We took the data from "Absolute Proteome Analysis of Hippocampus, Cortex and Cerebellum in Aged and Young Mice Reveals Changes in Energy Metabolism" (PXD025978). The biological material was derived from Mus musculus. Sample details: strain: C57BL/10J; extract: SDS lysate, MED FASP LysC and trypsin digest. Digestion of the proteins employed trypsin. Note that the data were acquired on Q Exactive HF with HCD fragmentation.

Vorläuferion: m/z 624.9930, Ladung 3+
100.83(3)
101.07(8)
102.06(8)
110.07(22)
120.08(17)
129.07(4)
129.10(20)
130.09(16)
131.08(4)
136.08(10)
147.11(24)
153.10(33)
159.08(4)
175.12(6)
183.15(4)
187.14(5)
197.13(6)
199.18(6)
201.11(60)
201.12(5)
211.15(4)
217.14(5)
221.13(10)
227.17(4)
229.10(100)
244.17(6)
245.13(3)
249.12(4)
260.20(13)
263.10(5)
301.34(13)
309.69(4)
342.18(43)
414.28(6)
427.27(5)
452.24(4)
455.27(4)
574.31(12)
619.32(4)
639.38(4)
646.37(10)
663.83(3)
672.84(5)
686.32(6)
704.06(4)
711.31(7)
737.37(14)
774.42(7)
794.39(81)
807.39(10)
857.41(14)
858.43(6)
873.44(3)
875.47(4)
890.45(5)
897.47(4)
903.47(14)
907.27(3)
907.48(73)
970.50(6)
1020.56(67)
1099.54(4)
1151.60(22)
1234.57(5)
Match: GTLRAFQELCDHLELK, 99%
Precursor mass error: +0.4 ppm
Explained intensity: 26%
Bond coverage: 9 of 15
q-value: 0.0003
Measured neutral mass: 1871.957 Da
Residues whose order the peaks leave open: G1-T2, L3-F6, C10-D11, L13-E14
Explained peaks: [(101.07, "imm. Q"), (102.06, "imm. E"), (110.07, "imm. H"), (120.08, "imm. F"), (129.10, "y1-H2O"), (130.09, "y1-NH3"), (131.08, "a2"), (147.11, "y1"), (159.08, "b2"), (244.17, "a3"), (260.20, "y2"), (452.24, "b8 2+"), (619.32, "precursor-NH3 3+"), (639.38, "y5"), (646.37, "b6"), (686.32, "b12 2+"), (774.42, "b7"), (807.39, "b14 2+"), (857.41, "y7"), (875.47, "a8"), (903.47, "b8"), (970.50, "y8"), (1099.54, "y9"), (1234.57, "b11")]